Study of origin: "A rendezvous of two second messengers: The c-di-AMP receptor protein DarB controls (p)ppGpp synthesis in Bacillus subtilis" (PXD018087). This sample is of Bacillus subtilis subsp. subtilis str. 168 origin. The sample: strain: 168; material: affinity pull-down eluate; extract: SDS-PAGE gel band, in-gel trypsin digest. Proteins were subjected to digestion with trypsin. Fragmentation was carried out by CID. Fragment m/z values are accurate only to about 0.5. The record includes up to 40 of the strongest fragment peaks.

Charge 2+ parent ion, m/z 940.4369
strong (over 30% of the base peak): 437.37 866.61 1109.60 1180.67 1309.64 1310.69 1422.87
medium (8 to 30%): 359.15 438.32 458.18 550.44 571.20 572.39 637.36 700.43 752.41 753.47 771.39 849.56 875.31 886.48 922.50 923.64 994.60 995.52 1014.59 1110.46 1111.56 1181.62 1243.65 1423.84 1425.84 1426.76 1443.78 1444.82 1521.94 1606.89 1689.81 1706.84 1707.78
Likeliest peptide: NEDVIEADQNDSLYVR
Confidence: 0.99
Alternative assignments: -
Molecular formula: C78H122N22O32
Mass error: -0.2 ppm
Intensity explained: 91%
Protein: Phospholipase YtpA (ytpA, O34705)
Protein positions: 154-169
Protein's organism: Bacillus subtilis
Precursor neutral mass: 1878.859 Da
Ions assigned: 359.15 -> b3, 437.37 -> y3, 438.32 -> y3 isotope, 458.18 -> b4, 550.44 -> y4, 571.20 -> b5, 572.39 -> b5 isotope, 637.36 -> y5, 700.43 -> b6, 752.41 -> y6, 753.47 -> b7-H2O, 771.39 -> b7, 849.56 -> y7-NH3, 866.61 -> y7, 886.48 -> b8, 994.60 -> y8, 995.52 -> y8 isotope, 1014.59 -> b9, 1109.60 -> y9, 1110.46 -> y9 isotope, 1180.67 -> y10, 1181.62 -> y10 isotope, 1243.65 -> b11, 1309.64 -> y11, 1310.69 -> y11 isotope, 1422.87 -> y12, 1423.84 -> y12 isotope, 1425.84 -> b13-H2O, 1426.76 -> b13-NH3, 1443.78 -> b13, 1444.82 -> b13 isotope, 1521.94 -> y13, 1606.89 -> b14